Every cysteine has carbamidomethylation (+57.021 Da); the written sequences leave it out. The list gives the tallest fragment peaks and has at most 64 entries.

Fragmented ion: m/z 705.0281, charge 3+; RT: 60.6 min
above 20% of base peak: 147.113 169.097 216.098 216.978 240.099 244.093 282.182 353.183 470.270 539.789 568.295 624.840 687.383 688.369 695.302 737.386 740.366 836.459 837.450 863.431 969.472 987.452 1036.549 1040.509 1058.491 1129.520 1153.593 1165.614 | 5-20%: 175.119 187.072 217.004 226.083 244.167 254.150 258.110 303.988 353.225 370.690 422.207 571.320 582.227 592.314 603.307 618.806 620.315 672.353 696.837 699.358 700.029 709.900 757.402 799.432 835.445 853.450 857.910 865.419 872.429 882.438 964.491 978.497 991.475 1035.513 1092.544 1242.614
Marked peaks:
147.113,y1
603.307,y6
740.366,y7
370.690,y7^2
853.450,y8
539.789,y10^2
568.295,y11^2
624.840,y12^2
709.900,y14^2
187.072,b2
695.302,b6
865.419,b8
978.497,b9
1035.513,b10
835.445,y8-H2O
964.491,y9-NH3
1242.614,b12-H2O
699.358,precursor-NH3^3
Interpretation: GEEEHLGILGPQLHANVGDK
Confidence in the match: 90%
PTMs: none; Chemical formula: C91H145N27O31; Theoretical neutral mass: 2112.0600 Da; Intensity explained: 25%; Bond coverage: 9 of 19; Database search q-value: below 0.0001; Precursor neutral mass: 2112.062 Da; Residues whose order the peaks leave open: G1-E2, E3-L6, G7-I8, P11-Q12, A15-D19

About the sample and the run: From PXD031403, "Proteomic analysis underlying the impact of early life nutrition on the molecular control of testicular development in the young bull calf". The specimen is from Bos taurus. The sample: material: testes parenchyma. The proteins underwent trypsin digestion. The peptide ions were fragmented by HCD; the mass spectrometer was Q Exactive.